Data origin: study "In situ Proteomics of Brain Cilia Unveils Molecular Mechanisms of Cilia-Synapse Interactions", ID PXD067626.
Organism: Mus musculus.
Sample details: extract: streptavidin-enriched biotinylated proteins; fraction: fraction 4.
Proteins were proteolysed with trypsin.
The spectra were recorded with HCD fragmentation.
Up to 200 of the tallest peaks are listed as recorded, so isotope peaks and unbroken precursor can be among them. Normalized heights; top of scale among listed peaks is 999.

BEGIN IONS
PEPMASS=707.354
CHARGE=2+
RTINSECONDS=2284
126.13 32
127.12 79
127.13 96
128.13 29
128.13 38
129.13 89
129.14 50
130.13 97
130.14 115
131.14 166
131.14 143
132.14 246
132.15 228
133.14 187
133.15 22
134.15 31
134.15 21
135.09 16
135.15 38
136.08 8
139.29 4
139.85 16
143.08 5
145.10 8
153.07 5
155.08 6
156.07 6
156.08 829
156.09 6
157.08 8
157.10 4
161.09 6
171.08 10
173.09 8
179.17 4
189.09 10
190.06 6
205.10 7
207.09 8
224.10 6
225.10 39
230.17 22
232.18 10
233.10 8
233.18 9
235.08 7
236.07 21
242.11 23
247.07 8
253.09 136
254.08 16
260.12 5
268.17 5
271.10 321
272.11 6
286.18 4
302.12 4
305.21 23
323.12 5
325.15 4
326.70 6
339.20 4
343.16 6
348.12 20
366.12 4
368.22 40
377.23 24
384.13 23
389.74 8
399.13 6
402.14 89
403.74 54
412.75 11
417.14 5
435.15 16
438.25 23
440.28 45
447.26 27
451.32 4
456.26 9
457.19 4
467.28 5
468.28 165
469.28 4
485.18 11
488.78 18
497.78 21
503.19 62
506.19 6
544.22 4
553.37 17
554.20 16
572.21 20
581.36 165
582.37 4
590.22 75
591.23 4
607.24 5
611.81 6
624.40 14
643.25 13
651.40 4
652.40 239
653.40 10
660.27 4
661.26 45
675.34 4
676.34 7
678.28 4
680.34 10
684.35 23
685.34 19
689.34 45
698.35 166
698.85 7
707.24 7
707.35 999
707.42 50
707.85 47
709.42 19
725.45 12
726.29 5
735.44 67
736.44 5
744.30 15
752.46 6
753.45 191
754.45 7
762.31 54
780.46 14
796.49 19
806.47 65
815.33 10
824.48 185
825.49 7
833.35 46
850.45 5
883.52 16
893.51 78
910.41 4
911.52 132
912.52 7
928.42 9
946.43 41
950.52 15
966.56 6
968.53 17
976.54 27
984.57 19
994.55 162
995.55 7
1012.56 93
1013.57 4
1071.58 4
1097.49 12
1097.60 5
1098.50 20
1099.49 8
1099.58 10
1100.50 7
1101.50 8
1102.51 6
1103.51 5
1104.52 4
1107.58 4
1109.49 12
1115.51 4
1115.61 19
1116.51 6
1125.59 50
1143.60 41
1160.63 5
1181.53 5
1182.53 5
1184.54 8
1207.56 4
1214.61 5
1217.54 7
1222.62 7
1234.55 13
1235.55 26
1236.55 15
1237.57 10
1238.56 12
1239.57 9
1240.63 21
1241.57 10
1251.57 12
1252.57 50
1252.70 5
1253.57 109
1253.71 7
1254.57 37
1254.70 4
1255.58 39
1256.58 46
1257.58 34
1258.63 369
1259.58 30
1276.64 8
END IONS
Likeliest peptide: [TMTpro]-YLATASTMDH, confident, 99%
Modified residues: a TMTpro tag on the N-terminus | Elemental formula: C55[13C]7H97N13[15N]2O20S | Measured neutral mass: 1412.693 Da | Residues the ladder does not order: none
Peaks accounted for: 707.35 precursor^2+, 156.08 y1, 1258.63 b9, 271.10 y2, 132.14 reporter ion, 652.40 b3, 132.15 reporter ion, 753.45 b4, 133.14 reporter ion, 824.48 b5, 131.14 reporter ion, 698.35 precursor-H2O^2+, 581.36 b2, 468.28 b1, 994.55 b7-H2O, 131.14 reporter ion, 253.09 y2-H2O, 911.52 b6, 130.14 reporter ion, 130.13 reporter ion, 127.13 reporter ion, 1012.56 b7, 129.13 reporter ion, 402.14 y3, 127.12 reporter ion, 893.51 b6-H2O, 590.22 y5, 735.44 b4-H2O, 806.47 b5-H2O, 503.19 y4, 762.31 y7, 129.14 reporter ion, 1125.59 b8-H2O, 707.85 precursor^2+ isotope, 833.35 y8, 440.28 a1, 661.26 y6, 1143.60 b8, 946.43 y9, 135.15 reporter ion, 128.13 reporter ion, 126.13 reporter ion, 134.15 reporter ion, 128.13 reporter ion, 384.13 y3-H2O, 242.11 int. TAS-H2O, 305.21 tag ion, 133.15 reporter ion, 1240.63 b9-H2O, 134.15 reporter ion, 572.21 y5-H2O, 348.12 int. TMD, 984.57 a7, 796.49 a5, 1115.61 a8, 553.37 a2, 435.15 int. STMD, 883.52 a6, 744.30 y7-H2O, 624.40 a3, 643.25 y6-H2O, 725.45 a4, 485.18 y4-H2O, 171.08 int. ST-H2O, 815.33 y8-H2O, 653.40 b3 isotope, 189.09 int. ST, 928.42 y9-H2O, 247.07 int. MD, 233.10 int. TM, 145.10 int. AT-CO, 157.08 y1 isotope, 173.09 int. AT, 136.08 Y immonium, 912.52 b6 isotope, 698.85 precursor-H2O^2+ isotope, 995.55 b7-H2O isotope, 205.10 int. TM-CO, 825.49 b5 isotope, 754.45 b4 isotope, 155.08 int. AT-H2O, 272.11 y2 isotope, 161.09 int. ST-CO, 736.44 b4-H2O isotope, 268.17 int. LAT-H2O, 260.12 int. TAS, 1013.57 b7 isotope, 582.37 b2 isotope, 286.18 int. LAT, 469.28 b1 isotope, 591.23 y5 isotope